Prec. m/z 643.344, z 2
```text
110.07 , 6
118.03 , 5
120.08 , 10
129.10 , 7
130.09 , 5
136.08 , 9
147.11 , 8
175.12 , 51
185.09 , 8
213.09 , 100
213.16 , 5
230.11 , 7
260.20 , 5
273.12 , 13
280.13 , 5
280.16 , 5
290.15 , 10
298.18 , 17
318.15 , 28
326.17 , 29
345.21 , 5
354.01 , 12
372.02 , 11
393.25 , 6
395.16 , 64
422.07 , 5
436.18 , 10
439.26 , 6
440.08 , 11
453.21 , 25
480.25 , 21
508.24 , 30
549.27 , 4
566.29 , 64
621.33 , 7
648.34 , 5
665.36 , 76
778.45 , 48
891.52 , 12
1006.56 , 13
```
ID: [Gln->pyro-Glu]-QAPDLLVLYDR
Probability correct: 0.99
Calculated mass: 1284.6714 Da
Explained intensity: 80%
Neutral mass: 1284.673 Da
Fragment ions: y1+ (175.12), y2+ (290.15), y3+ (453.21), y4+ (566.29), y5+ (665.36), y6+ (778.45), y7+ (891.52), y8+ (1006.56), b3+ (280.13), b4+ (395.16), b5+ (508.24), b6+ (621.33), y2-NH3+ (273.12), y3-NH3+ (436.18), y4-NH3+ (549.27), y5-NH3+ (648.34), a5+ (480.25), internal-PD-CO (185.09), internal-PD (213.09), internal-LV (213.16), internal-PDL (326.17), internal-PDLL (439.26), Imm-Y (136.08)

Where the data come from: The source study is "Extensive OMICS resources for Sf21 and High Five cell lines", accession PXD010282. The study's record names Spodoptera frugiperda and Trichoplusia ni. Sample details: strain: Sf21; material: cells; extract: tryptic peptides, high pH reversed-phase prefractionated; method: MaxQuant Andromeda peak list, HCD FTMS. Digestion: trypsin. Note that fragments of known charge are reported as if singly charged.